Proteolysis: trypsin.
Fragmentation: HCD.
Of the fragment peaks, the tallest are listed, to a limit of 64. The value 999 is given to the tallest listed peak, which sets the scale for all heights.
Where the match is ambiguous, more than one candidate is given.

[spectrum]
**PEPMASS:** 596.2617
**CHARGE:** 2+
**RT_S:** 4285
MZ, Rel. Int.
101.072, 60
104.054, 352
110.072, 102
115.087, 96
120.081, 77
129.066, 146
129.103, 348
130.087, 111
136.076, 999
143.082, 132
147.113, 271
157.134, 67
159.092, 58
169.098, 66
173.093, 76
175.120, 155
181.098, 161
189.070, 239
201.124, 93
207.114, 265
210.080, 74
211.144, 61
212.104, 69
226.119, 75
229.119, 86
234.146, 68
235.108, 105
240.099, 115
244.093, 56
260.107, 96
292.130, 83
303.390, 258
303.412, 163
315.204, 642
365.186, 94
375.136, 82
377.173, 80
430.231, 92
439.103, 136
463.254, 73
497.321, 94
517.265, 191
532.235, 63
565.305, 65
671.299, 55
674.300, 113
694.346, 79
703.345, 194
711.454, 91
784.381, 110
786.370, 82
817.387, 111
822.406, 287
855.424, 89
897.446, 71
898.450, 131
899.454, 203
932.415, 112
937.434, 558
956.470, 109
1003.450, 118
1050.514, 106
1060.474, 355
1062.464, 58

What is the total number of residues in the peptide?
The peptide is 11 residues long.

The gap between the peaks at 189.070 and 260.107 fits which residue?
Taking the difference yields 71.037, in agreement with alanine (A), residue mass 71.037.

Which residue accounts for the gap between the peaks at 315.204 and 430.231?
Gap 115.027: aspartate (D), residue mass 115.027.

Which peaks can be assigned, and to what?
147.113: y1 +K | 315.204: y3 +PA | 430.231: y4 +D | 517.265: y5 +S | 703.345: y6 +W | 817.387: y7 +N | 932.415: y8 +D | 1003.450: y9 +A | 1060.474: y10 +G | 189.070: b2 +MG | 260.107: b3 +A | 375.136: b4 +D | 129.103: y1-H2O | 130.087: y1-NH3 | 201.124: y2-NH3 | 244.093: internal GAD | 104.054: imm M | 159.092: imm W

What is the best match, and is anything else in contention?
MGADNWSDPAK (prob. 0.99)
Probably mixed in: AAIDGAETVSMK, 2+, precursor 596.80. Ions: 143.082: b2 | 365.186: y3 | 565.305: y5 | 694.346: y6 | 822.406: y8 | 937.434: y9 | 1050.514: y10